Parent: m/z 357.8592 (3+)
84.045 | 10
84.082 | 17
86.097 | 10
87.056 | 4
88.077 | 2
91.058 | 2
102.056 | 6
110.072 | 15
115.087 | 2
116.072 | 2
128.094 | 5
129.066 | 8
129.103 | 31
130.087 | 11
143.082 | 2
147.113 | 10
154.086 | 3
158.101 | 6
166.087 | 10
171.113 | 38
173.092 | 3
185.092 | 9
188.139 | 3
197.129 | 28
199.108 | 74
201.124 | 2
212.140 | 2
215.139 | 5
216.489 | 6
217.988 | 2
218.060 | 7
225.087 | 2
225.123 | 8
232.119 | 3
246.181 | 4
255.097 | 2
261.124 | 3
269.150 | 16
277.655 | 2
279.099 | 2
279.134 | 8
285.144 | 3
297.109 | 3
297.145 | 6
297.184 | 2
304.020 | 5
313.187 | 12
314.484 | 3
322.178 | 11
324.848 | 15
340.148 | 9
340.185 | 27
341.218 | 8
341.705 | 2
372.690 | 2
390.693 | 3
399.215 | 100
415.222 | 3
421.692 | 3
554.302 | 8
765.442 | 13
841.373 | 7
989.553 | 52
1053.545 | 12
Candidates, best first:
  EIM(ox)KGNHVK - 90%
Monoisotopic mass: 1070.5543 Da
Intensity explained: 23%
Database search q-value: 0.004
Neutral mass: 1070.556 Da
Stretches of unproven order: E1-I2, G5-H7
Assignments: 84.045 E-H2O immonium | 84.082 K-NH3 immonium | 86.097 L/I immonium | 87.056 N immonium | 102.056 a1 | 110.072 H immonium | 129.103 y1-H2O | 130.087 y1-NH3 | 147.113 y1 | 215.139 a2 | 225.123 b2-H2O | 246.181 y2 | 277.655 y5++ | 341.705 y6++ | 415.222 y7++ | 554.302 y5 | 765.442 y7-CH4SO

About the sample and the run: The analysed material came from Homo sapiens. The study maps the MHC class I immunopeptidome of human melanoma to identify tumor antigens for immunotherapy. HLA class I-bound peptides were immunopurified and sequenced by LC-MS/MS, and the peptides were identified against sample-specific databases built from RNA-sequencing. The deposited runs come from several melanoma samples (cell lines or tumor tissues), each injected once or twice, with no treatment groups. The sample: extract: MHC class I immunoprecipitated peptides. No digest: the peptides were measured without adding a protease. The mass spectrometer used for acquisition was orbitrap.